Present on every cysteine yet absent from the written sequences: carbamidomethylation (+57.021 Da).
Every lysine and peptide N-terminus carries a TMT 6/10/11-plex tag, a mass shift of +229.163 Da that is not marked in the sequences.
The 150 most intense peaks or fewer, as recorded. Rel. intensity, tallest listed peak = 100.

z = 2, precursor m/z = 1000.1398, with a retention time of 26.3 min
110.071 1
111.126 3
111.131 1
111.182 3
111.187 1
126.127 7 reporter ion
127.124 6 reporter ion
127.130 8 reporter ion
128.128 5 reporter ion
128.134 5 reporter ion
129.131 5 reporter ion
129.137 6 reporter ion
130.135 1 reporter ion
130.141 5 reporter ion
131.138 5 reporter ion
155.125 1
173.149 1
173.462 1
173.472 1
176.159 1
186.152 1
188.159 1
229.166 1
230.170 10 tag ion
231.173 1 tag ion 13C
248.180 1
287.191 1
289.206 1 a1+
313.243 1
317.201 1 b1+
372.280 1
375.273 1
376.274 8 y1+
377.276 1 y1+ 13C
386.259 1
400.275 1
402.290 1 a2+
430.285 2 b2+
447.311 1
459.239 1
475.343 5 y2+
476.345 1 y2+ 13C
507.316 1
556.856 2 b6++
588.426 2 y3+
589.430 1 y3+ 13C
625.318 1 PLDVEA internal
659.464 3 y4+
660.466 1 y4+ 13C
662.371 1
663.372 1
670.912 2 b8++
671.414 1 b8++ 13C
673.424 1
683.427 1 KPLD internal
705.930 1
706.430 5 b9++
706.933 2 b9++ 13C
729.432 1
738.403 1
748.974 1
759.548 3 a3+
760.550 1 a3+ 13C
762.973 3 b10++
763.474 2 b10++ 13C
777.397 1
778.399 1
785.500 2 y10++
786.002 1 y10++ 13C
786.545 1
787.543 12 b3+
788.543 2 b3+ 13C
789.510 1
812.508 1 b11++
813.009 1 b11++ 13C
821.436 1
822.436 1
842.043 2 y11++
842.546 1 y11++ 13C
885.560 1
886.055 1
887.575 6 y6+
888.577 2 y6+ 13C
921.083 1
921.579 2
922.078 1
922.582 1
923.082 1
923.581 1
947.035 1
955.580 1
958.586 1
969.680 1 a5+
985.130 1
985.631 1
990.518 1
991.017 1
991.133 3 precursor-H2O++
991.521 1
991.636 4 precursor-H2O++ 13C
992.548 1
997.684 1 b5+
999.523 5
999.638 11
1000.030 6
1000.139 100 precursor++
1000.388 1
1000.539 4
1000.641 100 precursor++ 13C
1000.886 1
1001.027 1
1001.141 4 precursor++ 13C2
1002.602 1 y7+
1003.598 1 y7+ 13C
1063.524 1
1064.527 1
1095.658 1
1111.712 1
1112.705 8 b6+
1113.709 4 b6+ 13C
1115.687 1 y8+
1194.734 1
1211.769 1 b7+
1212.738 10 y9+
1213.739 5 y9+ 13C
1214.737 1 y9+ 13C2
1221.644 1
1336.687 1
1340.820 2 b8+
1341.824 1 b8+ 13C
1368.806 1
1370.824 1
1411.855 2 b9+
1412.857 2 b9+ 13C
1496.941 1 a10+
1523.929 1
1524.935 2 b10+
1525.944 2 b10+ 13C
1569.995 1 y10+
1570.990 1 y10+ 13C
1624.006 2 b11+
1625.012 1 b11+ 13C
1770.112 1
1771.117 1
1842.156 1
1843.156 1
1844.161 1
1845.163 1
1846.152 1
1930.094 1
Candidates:
- SIKPLDVEAIVK	0.99
Chemical formula: C84[13C]12H166N17[15N]3O24
Monoisotopic mass: 1998.2697 Da
Mass error: -2.4 ppm
Backbone bonds with an ion: 11 of 11
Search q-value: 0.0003
Order taken from the database: none

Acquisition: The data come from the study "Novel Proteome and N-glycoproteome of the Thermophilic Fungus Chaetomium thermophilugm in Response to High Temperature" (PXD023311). The sample derives from Thermochaetoides thermophila. Conditions of this sample: strain: CGMCC 3.17990; material: mycelium; medium: CCM medium; time: 3 days growth; temperature: 30, 50 and 55 °C mixed in one TMT set; fraction: 13. Enzyme: trypsin. How were the spectra acquired? On Q Exactive Plus, using HCD.